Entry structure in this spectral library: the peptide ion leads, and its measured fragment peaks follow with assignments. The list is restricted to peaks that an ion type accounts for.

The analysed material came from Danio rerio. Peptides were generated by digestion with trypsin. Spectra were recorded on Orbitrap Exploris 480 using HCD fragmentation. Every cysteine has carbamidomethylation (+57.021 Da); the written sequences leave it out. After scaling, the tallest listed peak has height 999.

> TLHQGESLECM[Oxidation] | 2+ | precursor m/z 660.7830
[110.071]=172 = immonium H
[133.043]=172 = immonium C(cam)
[166.053]=999 = y(1)
[187.144]=252 = a(2)
[215.140]=113 = b(2)
[262.086]=120 = y(2)-CH4SO
[308.073]=245 = y(2)-H2O
[326.084]=890 = y(2)
[352.200]=248 = b(3)
[437.119]=125 = y(3)-H2O
[452.191]=78 = int HQGE
[666.320]=289 = b(6)
[735.342]=185 = b(7)-H2O
[753.354]=299 = b(7)
[838.447]=76 = a(8)
[848.428]=247 = b(8)-H2O
[866.433]=225 = b(8)
[977.468]=84 = b(9)-H2O
[995.479]=541 = b(9)
[1155.513]=75 = b(10)
Estimated probability: 99%

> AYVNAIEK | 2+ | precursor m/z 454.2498
[129.102]=334 = y(1)-H2O
[130.087]=122 = y(1)-NH3
[136.076]=999 = immonium Y
[147.113]=197 = y(1)
[157.135]=33 = int AI-CO
[158.093]=34 = int NA-CO
[185.129]=39 = int AI
[186.089]=70 = int NA
[207.113]=859 = a(2)
[214.120]=86 = int VN
[215.140]=87 = int IE-CO
[235.109]=256 = b(2)
[243.135]=38 = int IE
[258.145]=159 = y(2)-H2O
[276.156]=186 = y(2)
[285.157]=237 = int VNA
[299.173]=66 = int NAI
[389.243]=104 = y(3)
[398.243]=46 = int VNAI
[460.277]=107 = y(4)
[574.320]=355 = y(5)
[673.390]=601 = y(6)
[836.451]=72 = y(7)
Estimated probability: 99%

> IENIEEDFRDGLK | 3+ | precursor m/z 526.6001
[120.081]=875 = immonium F
[129.102]=498 = y(1)-H2O
[130.087]=265 = y(1)-NH3
[147.113]=359 = y(1)
[215.139]=939 = a(2)
[243.134]=528 = b(2)
[300.193]=199 = y(3)-NH3
[317.219]=253 = y(3)
[357.176]=239 = b(3)
[546.261]=132 = y(9)-NH3(2+)
[554.767]=165 = y(9)(2+)
[555.272]=214 = y(9)(2+)+i
[611.311]=162 = y(10)(2+)
[611.810]=192 = y(10)(2+)+i
[668.334]=352 = y(11)(2+)
[723.844]=266 = y(12)-H2O(2+)
[732.857]=257 = y(12)(2+)
[850.442]=322 = y(7)
[979.489]=292 = y(8)
[1090.518]=204 = y(9)-H2O
[1091.528]=207 = y(9)-H2O+i
[1108.528]=999 = y(9)
Estimated probability: 99%

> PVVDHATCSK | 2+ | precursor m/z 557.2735
[110.071]=72 = immonium H
[129.102]=126 = y(1)-H2O
[130.086]=66 = y(1)-NH3
[133.043]=34 = immonium C(cam)
[147.113]=95 = y(1)
[169.134]=999 = a(2)
[197.129]=623 = b(2)
[216.134]=34 = y(2)-H2O
[234.145]=110 = y(2)
[253.093]=37 = int DH
[262.085]=33 = int TC
[296.198]=74 = b(3)
[324.128]=28 = int DHA
[352.163]=144 = y(6)(2+)
[394.177]=92 = y(3)
[409.678]=92 = y(7)(2+)
[411.226]=116 = b(4)
[425.177]=29 = int DHAT
[450.205]=58 = y(8)-H2O(2+)
[459.212]=245 = y(8)(2+)
[495.224]=236 = y(4)
[499.738]=29 = y(9)-H2O(2+)
[508.746]=215 = y(9)(2+)
[548.271]=142 = parent-H2O(2+)
[548.761]=24 = parent-NH3(2+)
[566.261]=265 = y(5)
[619.319]=67 = b(6)
[685.302]=51 = y(6)-H2O
[703.319]=390 = y(6)
[720.372]=40 = b(7)
[800.339]=59 = y(7)-H2O
[818.347]=462 = y(7)
[880.395]=36 = b(8)
[899.406]=100 = y(8)-H2O
[917.415]=753 = y(8)
[949.426]=27 = b(9)-H2O
[967.429]=26 = b(9)
[998.467]=36 = y(9)-H2O
[1016.484]=202 = y(9)
Estimated probability: 99%

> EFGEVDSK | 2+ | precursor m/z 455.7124
[120.081]=999 = immonium F
[129.102]=267 = y(1)-H2O
[130.087]=47 = y(1)-NH3
[147.113]=139 = y(1)
[216.135]=67 = y(2)-H2O
[234.146]=534 = y(2)
[249.124]=316 = a(2)
[259.108]=213 = b(2)-H2O
[286.140]=38 = int GEV
[331.163]=46 = y(3)-H2O
[349.172]=284 = y(3)
[445.175]=30 = b(4)-H2O
[448.241]=375 = y(4)
[559.273]=62 = y(5)-H2O
[577.283]=88 = y(5)
[634.305]=762 = y(6)
[781.374]=55 = y(7)
Estimated probability: 99%